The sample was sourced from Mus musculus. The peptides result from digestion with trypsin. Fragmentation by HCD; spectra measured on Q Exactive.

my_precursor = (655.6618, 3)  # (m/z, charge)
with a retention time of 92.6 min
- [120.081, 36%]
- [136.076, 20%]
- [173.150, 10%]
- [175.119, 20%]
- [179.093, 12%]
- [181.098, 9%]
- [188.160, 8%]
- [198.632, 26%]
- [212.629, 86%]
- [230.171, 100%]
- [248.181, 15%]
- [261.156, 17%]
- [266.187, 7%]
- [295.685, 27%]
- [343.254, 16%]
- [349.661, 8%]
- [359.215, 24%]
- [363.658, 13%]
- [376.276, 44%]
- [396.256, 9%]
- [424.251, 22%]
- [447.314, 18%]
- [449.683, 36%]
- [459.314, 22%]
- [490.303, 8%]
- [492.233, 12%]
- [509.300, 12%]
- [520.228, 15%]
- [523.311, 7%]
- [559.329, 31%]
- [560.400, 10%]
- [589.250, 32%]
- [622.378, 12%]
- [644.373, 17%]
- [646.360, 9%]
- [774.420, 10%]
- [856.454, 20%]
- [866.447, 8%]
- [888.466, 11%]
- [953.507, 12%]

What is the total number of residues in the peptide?
Peptide length = 12 residues.

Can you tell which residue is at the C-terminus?
That is lysine (K).

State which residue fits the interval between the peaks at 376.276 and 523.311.
The peaks are 147.035 apart, matching methionine (M) with oxidation with residue mass 147.035.

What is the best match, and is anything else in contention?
{"(+229.16)-LTDSQNFDEYM(+15.99)K(+229.16)": "very strong"}

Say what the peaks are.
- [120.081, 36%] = imm F
- [136.076, 20%] = imm Y
- [173.150, 10%] = ?
- [175.119, 20%] = ?
- [179.093, 12%] = ?
- [181.098, 9%] = ?
- [188.160, 8%] = ?
- [198.632, 26%] = ?
- [212.629, 86%] = ?
- [230.171, 100%] = cleaved tag
- [248.181, 15%] = ?
- [261.156, 17%] = ?
- [266.187, 7%] = ?
- [295.685, 27%] = ?
- [343.254, 16%] = b1
- [349.661, 8%] = ?
- [359.215, 24%] = ?
- [363.658, 13%] = ?
- [376.276, 44%] = y1
- [396.256, 9%] = ?
- [424.251, 22%] = ?
- [447.314, 18%] = ?
- [449.683, 36%] = ?
- [459.314, 22%] = y2-CH4SO
- [490.303, 8%] = ?
- [492.233, 12%] = ?
- [509.300, 12%] = ?
- [520.228, 15%] = ?
- [523.311, 7%] = y2
- [559.329, 31%] = b3
- [560.400, 10%] = ?
- [589.250, 32%] = ?
- [622.378, 12%] = y3-CH4SO
- [644.373, 17%] = ?
- [646.360, 9%] = b4
- [774.420, 10%] = b5
- [856.454, 20%] = ?
- [866.447, 8%] = y5-CH4SO
- [888.466, 11%] = b6
- [953.507, 12%] = ?

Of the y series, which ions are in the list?
y1 and y2.

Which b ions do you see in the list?
b1, b3, b4, b5 and b6.

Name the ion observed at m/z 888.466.
The m/z 888.466 peak is b6, meaning the first 6 residues (LTDSQN), charge 1+.